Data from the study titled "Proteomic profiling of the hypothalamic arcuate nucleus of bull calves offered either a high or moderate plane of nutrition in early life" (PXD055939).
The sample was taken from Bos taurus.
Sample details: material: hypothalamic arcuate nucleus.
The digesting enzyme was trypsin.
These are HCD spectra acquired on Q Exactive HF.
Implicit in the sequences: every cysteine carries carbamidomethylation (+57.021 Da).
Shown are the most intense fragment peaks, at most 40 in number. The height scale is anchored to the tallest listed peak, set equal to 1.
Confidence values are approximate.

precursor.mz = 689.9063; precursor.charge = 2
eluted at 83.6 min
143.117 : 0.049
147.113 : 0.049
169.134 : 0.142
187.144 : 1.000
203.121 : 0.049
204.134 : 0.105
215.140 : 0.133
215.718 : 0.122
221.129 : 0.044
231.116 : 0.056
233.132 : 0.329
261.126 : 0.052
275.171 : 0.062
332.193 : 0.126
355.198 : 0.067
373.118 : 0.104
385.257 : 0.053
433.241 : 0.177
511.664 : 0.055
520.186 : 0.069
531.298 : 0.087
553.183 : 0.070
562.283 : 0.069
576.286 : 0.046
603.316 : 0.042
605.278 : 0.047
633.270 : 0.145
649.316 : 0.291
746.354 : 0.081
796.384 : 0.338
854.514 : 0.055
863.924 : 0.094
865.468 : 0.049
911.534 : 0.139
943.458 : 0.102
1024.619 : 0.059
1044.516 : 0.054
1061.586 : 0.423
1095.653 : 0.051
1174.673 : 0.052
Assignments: {"b(4)": 355.198, "y(7)": 854.514, "y(8)": 911.534, "y(9)": 1024.619, "y(10)": 1095.653}
Top candidate: SPVALGPDQILLR
ID confidence: very likely
Modifications: none; Calculated monoisotopic mass: 1377.7980 Da; Mass error: +0.0 ppm; Explained intensity: 7%; Backbone bonds with an ion: 4 of 12; Neutral mass: 1377.798 Da; Residues the ladder does not order: S1-V3, P7-R13
Another precursor seems to contribute: M(+15.99)IPCDFLIPVQSQHPIR (3+, m/z 689.69): b(2) 261.126, y(3) 385.257, y(7) 865.468, y(9) 1061.586, y(10) 1174.673